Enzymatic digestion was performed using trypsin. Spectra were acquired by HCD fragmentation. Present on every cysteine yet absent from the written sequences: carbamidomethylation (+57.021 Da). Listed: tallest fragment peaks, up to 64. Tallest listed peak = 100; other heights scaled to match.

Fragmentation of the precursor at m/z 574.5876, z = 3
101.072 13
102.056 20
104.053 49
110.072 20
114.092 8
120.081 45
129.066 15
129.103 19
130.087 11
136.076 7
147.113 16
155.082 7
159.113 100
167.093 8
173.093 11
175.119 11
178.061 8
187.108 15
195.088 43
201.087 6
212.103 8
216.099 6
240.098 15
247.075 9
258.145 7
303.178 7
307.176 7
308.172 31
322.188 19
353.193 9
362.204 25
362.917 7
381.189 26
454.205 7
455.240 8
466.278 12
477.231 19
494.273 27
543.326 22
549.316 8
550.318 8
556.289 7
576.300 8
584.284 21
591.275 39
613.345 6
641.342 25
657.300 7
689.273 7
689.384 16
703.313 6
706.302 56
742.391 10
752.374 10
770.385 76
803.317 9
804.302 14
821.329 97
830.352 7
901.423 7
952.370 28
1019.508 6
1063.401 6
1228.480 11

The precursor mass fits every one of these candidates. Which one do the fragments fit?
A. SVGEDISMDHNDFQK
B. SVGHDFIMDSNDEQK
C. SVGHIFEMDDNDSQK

C, namely SVGHIFEMDDNDSQK.

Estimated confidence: 99%
Peak labels:
101.07	imm Q
102.06	imm E
104.05	imm M
110.07	imm H
120.08	imm F
129.10	y1-H2O
130.09	y1-NH3
147.11	y1
159.11	a2
167.09	int GH-CO
173.09	y3-NH3²⁺
187.11	b2
195.09	int GH
216.10	int SQ
247.08	int MD
258.15	y2-NH3
308.17	int GHI
353.19	a4
362.20	y3
381.19	b4
455.24	int GHIF
466.28	a5
477.23	y4
494.27	b5
591.28	y5
613.35	a6
641.34	b6
689.27	y6-NH3
706.30	y6
742.39	a7
752.37	b7-H2O
770.39	b7
803.32	y7-H2O
804.30	y7-NH3
821.33	y7
901.42	b8
952.37	y8
1063.40	y9-H2O
1228.48	y10